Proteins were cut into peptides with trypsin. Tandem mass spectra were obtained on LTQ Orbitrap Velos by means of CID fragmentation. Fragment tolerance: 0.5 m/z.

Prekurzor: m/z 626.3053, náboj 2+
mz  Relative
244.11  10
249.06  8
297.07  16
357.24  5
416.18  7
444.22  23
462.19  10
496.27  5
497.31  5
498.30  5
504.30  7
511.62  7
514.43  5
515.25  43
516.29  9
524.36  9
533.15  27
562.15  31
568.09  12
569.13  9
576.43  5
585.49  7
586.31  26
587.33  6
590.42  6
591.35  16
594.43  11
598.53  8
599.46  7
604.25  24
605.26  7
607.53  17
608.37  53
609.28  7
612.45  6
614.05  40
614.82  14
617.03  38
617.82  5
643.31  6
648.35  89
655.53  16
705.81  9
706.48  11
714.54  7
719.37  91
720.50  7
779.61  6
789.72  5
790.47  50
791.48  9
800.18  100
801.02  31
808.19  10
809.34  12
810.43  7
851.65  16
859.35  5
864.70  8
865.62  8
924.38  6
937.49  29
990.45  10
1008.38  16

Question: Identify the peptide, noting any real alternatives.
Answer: EGQFAAGSM[Oxidation]LPK
Confidence: 99%

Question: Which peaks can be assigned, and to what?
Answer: {"719.37": "y7+", "648.35": "y6+", "790.47": "y8+", "515.25": "b5-H2O+", "617.03": "precursor-H2O++", "562.15": "y11++", "937.49": "y9+", "533.15": "b5+", "586.31": "b6-H2O+", "604.25": "b6+", "444.22": "b4-H2O+", "591.35": "y5+", "297.07": "b3-H2O+", "1008.38": "b10+", "244.11": "y2+", "990.45": "b10-H2O+", "462.19": "b4+", "791.48": "y8+ isotope", "605.26": "b6+ isotope", "504.30": "y4+", "720.50": "y7+ isotope", "643.31": "b7-H2O+", "357.24": "y3+"}

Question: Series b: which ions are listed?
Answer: b4, b5, b6 and b10.